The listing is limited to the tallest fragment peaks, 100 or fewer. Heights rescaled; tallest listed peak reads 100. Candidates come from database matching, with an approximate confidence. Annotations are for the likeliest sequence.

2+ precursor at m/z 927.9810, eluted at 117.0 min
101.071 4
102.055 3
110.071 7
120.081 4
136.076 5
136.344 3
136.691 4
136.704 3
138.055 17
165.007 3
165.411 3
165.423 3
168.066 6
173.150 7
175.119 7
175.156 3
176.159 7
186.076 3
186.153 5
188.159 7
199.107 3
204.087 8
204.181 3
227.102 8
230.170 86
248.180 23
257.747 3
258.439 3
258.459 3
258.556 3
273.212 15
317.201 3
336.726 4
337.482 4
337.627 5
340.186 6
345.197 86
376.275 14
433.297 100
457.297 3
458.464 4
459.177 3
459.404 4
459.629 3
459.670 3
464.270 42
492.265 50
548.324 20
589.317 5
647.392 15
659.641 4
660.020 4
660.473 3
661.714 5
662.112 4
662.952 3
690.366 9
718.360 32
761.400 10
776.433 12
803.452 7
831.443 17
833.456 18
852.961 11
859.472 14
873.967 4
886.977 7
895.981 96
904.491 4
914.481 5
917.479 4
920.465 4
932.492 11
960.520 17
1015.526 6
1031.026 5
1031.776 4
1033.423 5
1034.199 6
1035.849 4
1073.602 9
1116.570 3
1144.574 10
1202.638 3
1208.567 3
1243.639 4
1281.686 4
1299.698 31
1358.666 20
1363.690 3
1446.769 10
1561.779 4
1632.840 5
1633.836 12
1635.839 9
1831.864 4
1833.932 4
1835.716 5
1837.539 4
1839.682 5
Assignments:
376.275	y1 +K(+229.16)
433.297	y2 +G
548.324	y3 +D
647.392	y4 +V
776.433	y5 +E
1363.690	y10
345.197	b1 +(+229.16)-D
492.265	b2 +F
589.317	b3 +P
718.360	b4 +E
831.443	b5 +L
932.492	b6 +T
1208.567	b8 +M(+15.99)E
859.472	y6-CH4SO
960.520	y7-CH4SO
1073.602	y8-CH4SO
1202.638	y9-CH4SO
1299.698	y10-CH4SO
1446.769	y11-CH4SO
914.481	b6-H2O
1015.526	b7-CH4SO
1144.574	b8-CH4SO
1243.639	b9-CH4SO
1358.666	b10-CH4SO
317.201	a1
464.270	a2
690.366	a4
803.452	a5
904.491	a6
895.981	precursor-CH4SO++
340.186	int PEL
102.055	imm E
120.081	imm F
230.170	intact tag
Leading candidate: (+229.16)-DFPELTM(+15.99)EVDGK(+229.16)
Conf.: confident, 99%
Close rivals: nothing close
PTMs: a TMT 6/10/11-plex tag on the N-terminus, oxidation on M7 and a TMT 6/10/11-plex tag on K12 | Elemental formula: C76[13C]8H133N15[15N]2O27S | Share of listed intensity explained: 67% | Bond coverage: 11 of 11 | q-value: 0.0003 | Measured neutral mass: 1853.947 Da

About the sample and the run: The sample analysed here came from Mus musculus. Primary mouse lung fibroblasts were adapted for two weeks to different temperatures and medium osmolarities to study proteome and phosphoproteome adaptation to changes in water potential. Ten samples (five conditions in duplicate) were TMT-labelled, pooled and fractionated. The sample: material: primary lung fibroblasts; tmt channels: control, hypoosmotic, hyperosmotic, low temperature, high temperature (duplicates) mixed in one run. Protease used: trypsin. Measured on Q Exactive (HCD).